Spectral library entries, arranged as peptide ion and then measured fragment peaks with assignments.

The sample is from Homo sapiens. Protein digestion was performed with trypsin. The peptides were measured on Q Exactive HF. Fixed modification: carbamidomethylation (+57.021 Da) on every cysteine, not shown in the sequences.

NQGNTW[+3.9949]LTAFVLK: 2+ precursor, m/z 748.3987
(132.077 100%),(243.109 92%) [b2]
(1253.688 84%) [y11],(678.419 77%) [y6]
(120.081 72%) [F immonium],(226.082 72%) [b2-NH3]
(136.076 70%),(260.197 63%) [y2]
(129.102 62%) [y1-H2O],(791.506 58%) [y7]
(147.113 45%) [y1],(159.091 41%) [W immonium]
(217.082 40%),(577.372 36%) [y5]
(981.577 36%) [y8],(209.055 33%)
(942.523 31%),(506.338 30%) [y4]
(359.265 30%) [y3],(189.087 29%)
(1082.625 28%) [y9],(201.123 24%)
(299.139 24%),(130.066 23%)
(130.087 23%) [y1-NH3],(300.130 22%) [b3]
(1196.651 21%),(720.414 20%)
(620.317 20%),(1255.673 19%)
(115.050 19%),(175.119 19%)
(505.296 19%),(283.102 19%) [b3-NH3]
(692.325 18%),(1236.663 17%) [y11-NH3]
(734.393 16%),(1169.538 14%)
(126.055 14%),(870.501 13%)
(266.077 13%),(731.375 13%)
(722.867 13%),(1009.521 13%)
(480.184 13%),(730.381 13%)
(184.072 12%),(862.445 12%)
(380.121 12%),(878.387 12%)
(199.107 11%),(412.178 11%)
(242.187 11%) [y2-H2O],(198.087 11%)
(964.558 11%) [y8-NH3],(181.061 10%)
(481.173 10%),(323.206 10%)
(398.214 10%),(397.150 10%) [b4-NH3]
(327.134 10%),(133.043 10%)
(314.132 9%),(302.496 8%)
(358.161 7%),(243.133 6%)
(529.259 6%),(129.066 6%)
(318.181 6%) [int(AFV)],(1010.508 6%)
(498.197 6%) [b5-NH3],(722.377 6%)
(706.334 6%),(227.103 6%)
(229.118 6%),(170.061 6%)
(438.237 6%),(721.407 6%)
(682.871 5%) [y12-NH3^2+],(276.168 5%)
(320.159 5%) [int(TAF)],(335.191 5%)
(379.137 5%),(369.148 5%)
(532.312 5%),(976.462 5%)
(419.231 5%) [int(TAFV)],(384.153 5%)
(292.130 5%) [int(TW[+3.9949])],(265.092 5%)
(110.071 5%),(171.076 5%)
(284.127 5%),(282.119 5%) [b3-H2O]
(682.365 5%) [y12-H2O^2+],(215.139 5%) [int(LT)]
(414.174 5%) [b4],(877.414 5%)
(247.144 5%) [int(FV)],(535.264 5%)
How sure: 90%